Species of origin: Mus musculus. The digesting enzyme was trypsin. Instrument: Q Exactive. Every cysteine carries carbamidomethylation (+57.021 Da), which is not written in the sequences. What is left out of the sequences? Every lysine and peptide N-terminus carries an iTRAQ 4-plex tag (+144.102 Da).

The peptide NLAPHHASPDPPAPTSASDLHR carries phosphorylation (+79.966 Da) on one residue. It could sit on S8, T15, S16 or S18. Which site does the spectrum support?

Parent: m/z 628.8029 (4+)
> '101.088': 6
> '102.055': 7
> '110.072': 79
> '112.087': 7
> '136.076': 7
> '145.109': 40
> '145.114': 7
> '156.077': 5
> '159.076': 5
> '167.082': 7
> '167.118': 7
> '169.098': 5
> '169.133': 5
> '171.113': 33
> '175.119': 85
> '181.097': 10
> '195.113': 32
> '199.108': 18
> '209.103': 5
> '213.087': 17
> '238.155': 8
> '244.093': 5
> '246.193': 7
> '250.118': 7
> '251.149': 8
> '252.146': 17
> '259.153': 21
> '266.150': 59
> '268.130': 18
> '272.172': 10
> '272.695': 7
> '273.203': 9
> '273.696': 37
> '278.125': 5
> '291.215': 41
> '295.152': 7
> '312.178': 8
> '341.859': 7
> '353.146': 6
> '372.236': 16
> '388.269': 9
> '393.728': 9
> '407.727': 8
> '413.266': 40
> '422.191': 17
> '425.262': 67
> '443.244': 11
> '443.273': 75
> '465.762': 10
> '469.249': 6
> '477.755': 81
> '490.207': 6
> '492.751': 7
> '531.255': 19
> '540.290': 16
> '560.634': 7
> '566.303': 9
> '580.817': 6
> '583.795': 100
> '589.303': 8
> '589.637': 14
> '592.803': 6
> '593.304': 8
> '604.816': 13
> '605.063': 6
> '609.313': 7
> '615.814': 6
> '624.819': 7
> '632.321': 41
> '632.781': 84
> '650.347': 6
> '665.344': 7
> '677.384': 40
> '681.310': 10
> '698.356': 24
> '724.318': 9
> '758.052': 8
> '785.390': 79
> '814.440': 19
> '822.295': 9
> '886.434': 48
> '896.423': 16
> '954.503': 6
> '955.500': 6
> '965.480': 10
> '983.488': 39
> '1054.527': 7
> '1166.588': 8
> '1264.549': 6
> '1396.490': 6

Site assignment: S8 (NLAPHHAS[Phospho]PDPPAPTSASDLHR). Putting the modification on S8 matches b10++ at 632.781, y8+ at 886.434 and y9+ at 983.488; putting it on T15 does not. With the modification on S8 there is a fit to b10++ at 632.781, y7+ at 785.390 and y8+ at 886.434; with it on S16 there is not. Evidence: b10++ at 632.781, y7+ at 785.390 and y8+ at 886.434. Fits S8. Does not fit S18.

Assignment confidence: almost certain, 99%
Ion assignments:
immonium H	110.072
immonium R-NH3	112.087
whole tag	145.109
internal SA	159.076
internal PP-CO	167.118
internal AP	169.098
internal PT-CO	171.113
y1+	175.119
internal PT-H2O	181.097
internal PP	195.113
internal PT	199.108
internal HA	209.103
internal PD	213.087
internal LH	251.149
b1+	259.153
internal PPA	266.150
y2-NH3+	295.152
y2+	312.178
b2+	372.236
b6++	407.727
b10+++	422.191
y3+	425.262
b7++	443.244
b3+	443.273
b8-H3PO4++	477.755
y4+	540.290
b10-H3PO4++	583.795
y5-H2O+	609.313
y12-H2O++	615.814
y12++	624.819
b11-H3PO4++	632.321
b10++	632.781
b5+	677.384
b11++	681.310
y6+	698.356
y7+	785.390
b6+	814.440
y8+	886.434
b8-H3PO4+	954.503
b8-H3PO4+ iso1	955.500
y9-H2O+	965.480
y9+	983.488
y10+	1054.527
b10-H3PO4+	1166.588
b10+	1264.549